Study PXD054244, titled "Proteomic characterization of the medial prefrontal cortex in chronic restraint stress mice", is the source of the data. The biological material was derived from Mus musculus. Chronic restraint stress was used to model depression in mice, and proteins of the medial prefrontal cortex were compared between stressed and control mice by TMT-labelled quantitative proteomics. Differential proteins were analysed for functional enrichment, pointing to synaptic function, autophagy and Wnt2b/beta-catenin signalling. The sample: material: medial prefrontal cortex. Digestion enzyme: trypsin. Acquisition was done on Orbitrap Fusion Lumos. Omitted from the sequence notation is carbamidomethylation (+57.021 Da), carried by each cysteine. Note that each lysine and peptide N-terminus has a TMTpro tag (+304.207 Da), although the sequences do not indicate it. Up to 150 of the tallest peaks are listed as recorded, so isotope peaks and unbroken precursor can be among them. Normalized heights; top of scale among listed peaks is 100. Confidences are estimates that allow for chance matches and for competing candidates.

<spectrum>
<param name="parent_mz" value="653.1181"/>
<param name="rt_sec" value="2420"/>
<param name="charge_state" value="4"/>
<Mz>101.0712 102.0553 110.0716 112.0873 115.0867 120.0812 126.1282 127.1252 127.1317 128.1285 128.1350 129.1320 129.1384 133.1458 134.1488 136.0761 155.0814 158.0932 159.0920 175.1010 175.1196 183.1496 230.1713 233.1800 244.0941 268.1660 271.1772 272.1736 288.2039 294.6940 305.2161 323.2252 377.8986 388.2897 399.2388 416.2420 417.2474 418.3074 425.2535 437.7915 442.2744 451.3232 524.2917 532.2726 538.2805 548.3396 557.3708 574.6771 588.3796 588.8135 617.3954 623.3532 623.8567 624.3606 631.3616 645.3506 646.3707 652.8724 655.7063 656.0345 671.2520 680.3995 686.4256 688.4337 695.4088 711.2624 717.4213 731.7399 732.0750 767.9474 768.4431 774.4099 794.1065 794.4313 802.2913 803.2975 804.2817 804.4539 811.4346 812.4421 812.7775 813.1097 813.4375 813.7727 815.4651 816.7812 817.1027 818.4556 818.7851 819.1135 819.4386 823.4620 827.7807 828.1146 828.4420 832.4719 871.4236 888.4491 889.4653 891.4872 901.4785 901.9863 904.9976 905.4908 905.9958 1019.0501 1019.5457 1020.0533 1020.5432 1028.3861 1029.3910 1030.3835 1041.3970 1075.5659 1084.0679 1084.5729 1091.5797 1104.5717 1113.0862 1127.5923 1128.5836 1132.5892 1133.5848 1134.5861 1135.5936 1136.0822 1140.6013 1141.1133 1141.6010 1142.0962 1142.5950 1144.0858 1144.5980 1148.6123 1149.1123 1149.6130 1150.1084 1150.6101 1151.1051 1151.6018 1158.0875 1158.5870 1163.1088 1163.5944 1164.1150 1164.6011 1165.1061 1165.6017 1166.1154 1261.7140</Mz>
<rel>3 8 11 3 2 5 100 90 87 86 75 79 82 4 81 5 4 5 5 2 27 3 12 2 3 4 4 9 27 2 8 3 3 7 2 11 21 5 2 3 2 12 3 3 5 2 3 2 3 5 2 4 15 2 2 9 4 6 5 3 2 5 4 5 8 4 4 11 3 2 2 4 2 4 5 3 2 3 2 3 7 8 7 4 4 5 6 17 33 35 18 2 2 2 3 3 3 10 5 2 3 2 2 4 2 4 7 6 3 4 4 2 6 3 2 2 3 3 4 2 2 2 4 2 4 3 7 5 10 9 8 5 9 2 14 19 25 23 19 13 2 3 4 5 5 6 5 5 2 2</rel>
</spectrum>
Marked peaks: y1 (175.1196), y2 (288.2039), y3 (417.2474), y4 (532.2726), y5 (645.3506), y6 (774.4099), y7 (888.4491), y9++ (717.4213), y10++ (767.9474), b1 (418.3074), b4 (832.4719), b6 (1075.5659), b6++ (538.2805), b7++ (588.8135), b9+++ (574.6771), b11+++ (655.7063), b13+++ (731.7399), b15+++ (812.4421), y1-NH3 (158.0932), y2-NH3 (271.1772), y3-H2O (399.2388), y7-NH3 (871.4236), y11-H2O++ (823.4620), b2-NH3 (557.3708), b3-NH3 (686.4256), b4-NH3 (815.4651), imm(E) (102.0553), imm(R-NH3) (112.0873), whole tag (305.2161), reporter (126.1282), reporter (127.1252), reporter (127.1317), reporter (128.1285), reporter (128.1350), reporter (129.1320), reporter (129.1384), reporter (133.1458), reporter (134.1488), b11+++ iso1 (656.0345), b13+++ iso1 (732.0750), y10++ iso1 (768.4431), b15+++ iso1 (812.7775), b15+++ iso2 (813.1097), b15+++ iso3 (813.4375)
What it could be:
1. LREENETLKNEIDELR [0.99]
Modified residues: only the fixed ones | Chemical formula: C99[13C]14H191N27[15N]4O38 | Calculated mass: 2608.4317 Da | Backbone bonds with an ion: 11 of 15 | Protein: Microtubule cross-linking factor 3 (Mtcl3, Q6NZL0) | Protein's organism: Mus musculus | Observed mass: 2608.443 Da